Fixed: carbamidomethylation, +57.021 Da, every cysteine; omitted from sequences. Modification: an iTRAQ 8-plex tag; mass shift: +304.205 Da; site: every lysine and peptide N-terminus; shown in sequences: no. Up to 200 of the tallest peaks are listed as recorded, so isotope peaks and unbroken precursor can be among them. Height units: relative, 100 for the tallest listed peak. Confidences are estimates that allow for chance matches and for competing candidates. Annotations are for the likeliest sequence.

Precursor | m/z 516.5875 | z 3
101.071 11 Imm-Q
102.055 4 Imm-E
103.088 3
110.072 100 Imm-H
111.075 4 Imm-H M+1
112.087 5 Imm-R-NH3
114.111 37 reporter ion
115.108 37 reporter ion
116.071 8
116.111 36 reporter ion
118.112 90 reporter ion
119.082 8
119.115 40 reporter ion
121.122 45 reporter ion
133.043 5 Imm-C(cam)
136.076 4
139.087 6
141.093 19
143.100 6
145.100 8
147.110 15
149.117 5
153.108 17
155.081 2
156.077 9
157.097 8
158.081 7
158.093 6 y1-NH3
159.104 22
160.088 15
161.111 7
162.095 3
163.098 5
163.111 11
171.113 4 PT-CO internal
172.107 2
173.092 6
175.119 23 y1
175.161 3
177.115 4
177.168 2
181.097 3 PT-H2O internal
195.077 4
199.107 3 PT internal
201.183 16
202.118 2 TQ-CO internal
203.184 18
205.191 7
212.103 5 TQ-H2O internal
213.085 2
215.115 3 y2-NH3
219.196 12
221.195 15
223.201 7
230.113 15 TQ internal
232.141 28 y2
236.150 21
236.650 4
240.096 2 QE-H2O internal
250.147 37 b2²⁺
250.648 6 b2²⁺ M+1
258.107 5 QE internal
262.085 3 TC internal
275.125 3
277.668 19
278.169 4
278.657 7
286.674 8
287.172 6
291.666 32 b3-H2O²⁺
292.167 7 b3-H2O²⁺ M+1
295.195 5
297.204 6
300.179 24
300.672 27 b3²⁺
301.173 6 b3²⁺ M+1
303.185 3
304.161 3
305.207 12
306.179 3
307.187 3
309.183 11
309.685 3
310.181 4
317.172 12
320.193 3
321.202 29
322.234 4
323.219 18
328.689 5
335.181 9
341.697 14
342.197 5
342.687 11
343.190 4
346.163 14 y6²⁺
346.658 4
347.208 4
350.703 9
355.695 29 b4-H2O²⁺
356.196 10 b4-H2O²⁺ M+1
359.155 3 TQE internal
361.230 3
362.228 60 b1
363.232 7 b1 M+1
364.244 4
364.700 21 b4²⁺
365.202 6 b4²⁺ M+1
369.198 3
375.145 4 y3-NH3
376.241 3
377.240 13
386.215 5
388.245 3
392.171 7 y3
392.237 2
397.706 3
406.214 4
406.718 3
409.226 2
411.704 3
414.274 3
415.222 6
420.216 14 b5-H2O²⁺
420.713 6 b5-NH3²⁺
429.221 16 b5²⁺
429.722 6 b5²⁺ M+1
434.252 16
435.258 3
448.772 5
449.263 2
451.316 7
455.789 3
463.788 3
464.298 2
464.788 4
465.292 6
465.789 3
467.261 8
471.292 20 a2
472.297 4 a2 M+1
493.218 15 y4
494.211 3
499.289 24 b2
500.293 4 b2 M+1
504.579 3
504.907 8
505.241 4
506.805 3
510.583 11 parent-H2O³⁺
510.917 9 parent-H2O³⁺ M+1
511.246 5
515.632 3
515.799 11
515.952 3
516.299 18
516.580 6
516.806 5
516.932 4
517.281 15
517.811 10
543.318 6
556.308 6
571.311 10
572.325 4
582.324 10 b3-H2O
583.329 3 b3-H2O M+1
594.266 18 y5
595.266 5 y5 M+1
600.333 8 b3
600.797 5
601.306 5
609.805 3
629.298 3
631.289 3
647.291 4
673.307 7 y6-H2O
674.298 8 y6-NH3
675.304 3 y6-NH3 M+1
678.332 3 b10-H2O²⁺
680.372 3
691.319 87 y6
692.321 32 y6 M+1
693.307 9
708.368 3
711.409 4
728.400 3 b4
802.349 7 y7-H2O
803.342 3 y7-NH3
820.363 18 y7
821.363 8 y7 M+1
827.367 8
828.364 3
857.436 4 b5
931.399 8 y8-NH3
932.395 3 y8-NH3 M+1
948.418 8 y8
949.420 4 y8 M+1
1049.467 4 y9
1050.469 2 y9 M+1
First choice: GHTQEPTTCGR
Assignment confidence: 99%
Molecular formula: C55[13C]7H102N21[15N]O22S
Monoisotopic mass: 1546.7465 Da
Precursor mass error: -3.8 ppm
Matched intensity: 57%
Cleavages seen: 10 of 10
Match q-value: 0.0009
Protein's organism: Penaeus vannamei
Precursor neutral mass: 1546.741 Da
Residues whose order the peaks leave open: none

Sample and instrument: The sample derives from Penaeus vannamei. Peptides were generated by digestion with trypsin. The peptides were measured on Q Exactive HF.